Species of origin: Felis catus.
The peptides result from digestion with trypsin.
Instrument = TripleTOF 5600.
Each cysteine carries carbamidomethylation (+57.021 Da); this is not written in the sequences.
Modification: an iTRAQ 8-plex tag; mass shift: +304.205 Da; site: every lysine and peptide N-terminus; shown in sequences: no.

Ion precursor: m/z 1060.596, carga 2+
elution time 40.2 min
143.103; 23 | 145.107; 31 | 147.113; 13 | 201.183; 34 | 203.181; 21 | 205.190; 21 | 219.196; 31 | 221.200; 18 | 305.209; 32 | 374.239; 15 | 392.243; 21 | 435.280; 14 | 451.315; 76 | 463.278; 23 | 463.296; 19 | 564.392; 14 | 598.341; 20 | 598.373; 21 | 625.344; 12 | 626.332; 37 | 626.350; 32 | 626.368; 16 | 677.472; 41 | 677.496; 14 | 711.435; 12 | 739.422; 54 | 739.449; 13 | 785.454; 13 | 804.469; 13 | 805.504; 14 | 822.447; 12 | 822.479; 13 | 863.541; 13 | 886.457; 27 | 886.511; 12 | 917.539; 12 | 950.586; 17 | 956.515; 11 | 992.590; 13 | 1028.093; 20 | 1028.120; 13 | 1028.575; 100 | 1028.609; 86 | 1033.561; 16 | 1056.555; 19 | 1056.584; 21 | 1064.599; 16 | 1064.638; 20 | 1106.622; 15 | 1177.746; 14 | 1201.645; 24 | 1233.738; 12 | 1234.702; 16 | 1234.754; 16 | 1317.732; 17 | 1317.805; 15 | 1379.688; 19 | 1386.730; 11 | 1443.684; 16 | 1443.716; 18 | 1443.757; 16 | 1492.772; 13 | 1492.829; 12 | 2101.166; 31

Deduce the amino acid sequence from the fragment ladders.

The precursor appears at m/z 1060.596 with charge 2+; its neutral mass is 2119.177 Da.

Starting from water plus a proton (19.018), the y series reads from the C-terminus:
y1 451.315: +432.297 = K(+304.21)
y2 564.392: +113.077 = L/I
y ion 863.541: +299.149 = possibly L/I + W
y ion 950.586: +87.045 = S
y ion 1064.638: +114.052 = N
y ion 1234.754: +170.116 = possibly A + V, or G + L/I
Intact peptide (MH+) less the final y ion: 885.43 = a gap that this step does not resolve

For the b series, read from the N-terminus and start from a proton (1.007):
b1 392.243: +391.236 = S with the terminal +304.21
b2 463.278: +71.035 = A
b3 626.350: +163.072 = Y
b4 739.422: +113.072 = L/I
b5 886.457: +147.035 = M(+15.99)
b ion 1443.716: +557.259 = a gap that this step does not resolve
Last b ion to whole peptide (MH+, less water): 658.46 = a gap that this step does not resolve

The complement of y 863.541 lies 186.06 from b 1443.716: possibly W, or A + D, or E + G
The complement of y 564.392 lies 113.08 from b 1443.716: L/I

Sequence with mass gaps: SAYLM(ox)<170.116>NS<186.06>LLK. L stands for leucine or isoleucine, which have the same mass.

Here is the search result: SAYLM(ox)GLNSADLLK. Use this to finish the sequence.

170.116 = GL (calculated 170.106)
186.06 = AD (calculated 186.064)
Its calculated mass is 2119.181 Da, and the precursor gives 2119.177.

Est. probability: 99%
Peak identities: 451.315 -> y1, 564.392 -> y2, 677.496 -> y3, 863.541 -> y5, 950.586 -> y6, 1064.638 -> y7, 1234.754 -> y9, 392.243 -> b1, 463.278 -> b2, 626.350 -> b3, 739.422 -> b4, 886.457 -> b5, 1056.584 -> b7, 1443.716 -> b11, 1106.622 -> b8-CH4SO, 435.280 -> a2, 598.341 -> a3, 711.435 -> a4, 1028.575 -> a7